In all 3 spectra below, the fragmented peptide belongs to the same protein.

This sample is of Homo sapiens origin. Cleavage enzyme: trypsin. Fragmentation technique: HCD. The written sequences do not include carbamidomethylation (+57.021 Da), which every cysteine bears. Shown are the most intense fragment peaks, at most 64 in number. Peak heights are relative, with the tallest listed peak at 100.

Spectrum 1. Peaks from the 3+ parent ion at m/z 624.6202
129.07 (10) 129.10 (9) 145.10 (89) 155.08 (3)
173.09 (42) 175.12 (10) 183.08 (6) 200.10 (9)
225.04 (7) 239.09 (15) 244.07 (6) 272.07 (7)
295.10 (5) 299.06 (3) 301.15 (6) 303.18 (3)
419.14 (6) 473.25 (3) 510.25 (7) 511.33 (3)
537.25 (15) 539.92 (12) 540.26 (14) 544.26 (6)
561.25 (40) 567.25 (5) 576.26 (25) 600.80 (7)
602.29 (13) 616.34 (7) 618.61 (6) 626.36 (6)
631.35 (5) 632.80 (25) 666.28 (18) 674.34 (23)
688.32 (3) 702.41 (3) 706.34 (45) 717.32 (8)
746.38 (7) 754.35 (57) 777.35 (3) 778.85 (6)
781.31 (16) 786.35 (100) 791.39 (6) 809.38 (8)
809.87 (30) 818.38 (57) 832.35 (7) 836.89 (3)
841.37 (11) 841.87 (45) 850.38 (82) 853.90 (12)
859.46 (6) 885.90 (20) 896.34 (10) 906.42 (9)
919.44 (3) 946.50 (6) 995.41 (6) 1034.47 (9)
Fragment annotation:
ion	m/z
y1 +R	175.12
y2 +Q	303.18
y4 +SM(ox)	537.25
y5 +E	666.28
y6 +D	781.31
y7 +D	896.34
y8 +V	995.41
y9++ +R	576.26
y10++ +L	632.80
y11++ +F	706.34
y12++ +C	786.35
y13++ +Q	850.38
y14++ +A	885.90
b2 +TA	173.09
b3 +Q	301.15
y4-CH4SO	473.25
y5-CH4SO	602.29
y6-CH4SO	717.32
y7-CH4SO	832.35
y9-CH4SO++	544.26
y9-H2O++	567.25
y10-CH4SO++	600.80
y11-CH4SO++	674.34
y12-CH4SO++	754.35
y12-H2O++	777.35
y13-CH4SO++	818.38
y13-H2O++	841.37
y13-NH3++	841.87
y14-CH4SO++	853.90
b2-H2O	155.08
a2	145.10
precursor-H2O+++	618.61
internal-AQ	200.10
Likeliest peptide: TAQCFLRVDDESM(ox)QR, very high, 99%

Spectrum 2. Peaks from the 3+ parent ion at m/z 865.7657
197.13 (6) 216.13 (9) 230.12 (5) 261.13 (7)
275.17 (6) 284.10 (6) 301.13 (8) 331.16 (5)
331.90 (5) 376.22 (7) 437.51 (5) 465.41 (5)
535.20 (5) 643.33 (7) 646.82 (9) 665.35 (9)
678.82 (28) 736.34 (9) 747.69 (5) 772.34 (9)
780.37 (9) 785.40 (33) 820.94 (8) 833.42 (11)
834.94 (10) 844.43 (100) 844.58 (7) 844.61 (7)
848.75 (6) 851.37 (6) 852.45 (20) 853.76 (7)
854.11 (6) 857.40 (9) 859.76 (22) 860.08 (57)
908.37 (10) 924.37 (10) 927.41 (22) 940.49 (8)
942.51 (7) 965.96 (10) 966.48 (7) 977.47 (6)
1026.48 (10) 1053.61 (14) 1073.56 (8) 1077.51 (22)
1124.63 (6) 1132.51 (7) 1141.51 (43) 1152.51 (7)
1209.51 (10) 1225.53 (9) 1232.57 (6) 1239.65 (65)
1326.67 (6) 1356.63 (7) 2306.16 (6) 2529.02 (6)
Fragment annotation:
ion	m/z
y2 +QK	275.17
y3 +T	376.22
y6 +STT	665.35
y7 +D	780.37
y8 +M(ox)	927.41
y9 +V	1026.48
y10 +D	1141.51
y12 +SK	1356.63
y12++	678.82
y13++ +D	736.34
b2 +WN	301.13
b5 +VSR	643.33
b8 +PSL	940.49
b10 +LA	1124.63
b11 +D	1239.65
b12 +S	1326.67
b14++ +KD	785.40
b15++ +V	834.94
b17++ +M(ox)D	965.96
y10-CH4SO	1077.51
y12-CH4SO++	646.82
b2-NH3	284.10
precursor-CH4SO+++	844.43
precursor-H2O+++	859.76
precursor-NH3+++	860.08
internal-SK	216.13
internal-TQ	230.12
internal-DSK	331.16
Likeliest peptide: WNVSRPSLLADSKDVM(ox)DSTTTQK, very high, 99%

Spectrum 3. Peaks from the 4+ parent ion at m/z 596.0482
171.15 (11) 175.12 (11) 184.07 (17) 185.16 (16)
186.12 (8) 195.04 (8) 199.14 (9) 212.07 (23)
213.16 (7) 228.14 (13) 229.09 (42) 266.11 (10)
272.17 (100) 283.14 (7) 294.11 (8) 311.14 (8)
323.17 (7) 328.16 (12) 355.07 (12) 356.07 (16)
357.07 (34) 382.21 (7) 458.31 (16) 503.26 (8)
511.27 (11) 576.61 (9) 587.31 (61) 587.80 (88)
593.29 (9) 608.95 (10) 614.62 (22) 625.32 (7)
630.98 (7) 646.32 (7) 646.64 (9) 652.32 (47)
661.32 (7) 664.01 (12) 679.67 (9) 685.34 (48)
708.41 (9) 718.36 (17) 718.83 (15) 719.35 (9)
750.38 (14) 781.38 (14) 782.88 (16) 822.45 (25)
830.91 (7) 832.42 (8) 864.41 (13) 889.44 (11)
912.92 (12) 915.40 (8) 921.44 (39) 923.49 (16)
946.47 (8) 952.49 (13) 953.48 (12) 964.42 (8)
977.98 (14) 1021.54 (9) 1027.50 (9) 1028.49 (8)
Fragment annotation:
ion	m/z
y1 +R	175.12
y4 +GII	458.31
y6 +SY	708.41
y7 +N	822.45
y8 +T	923.49
y10++ +NH	587.80
y12++ +DM(ox)	718.83
y13++ +K	782.88
y14++ +Y	864.41
y14+++	576.61
y15++ +N	921.44
y15+++	614.62
y16++ +I	977.98
y16+++	652.32
y17++ +V	1027.50
y17+++	685.34
y18+++ +V	718.36
b2 +NN	229.09
b3 +V	328.16
b11++	661.32
y14-CH4SO++	832.42
y15-CH4SO++	889.44
y15-NH3++	912.92
b2-NH3	212.07
b3-NH3	311.14
internal-VV-CO	171.15
internal-VI-CO	185.16
internal-VV	199.14
internal-VI	213.16
internal-IN	228.14
Likeliest peptide: NNVVINYKDM(ox)NHTNSYGIIR, very high, 99%

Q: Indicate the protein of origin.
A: Pre-mRNA-processing-splicing factor 8 (PRPF8, Q6P2Q9).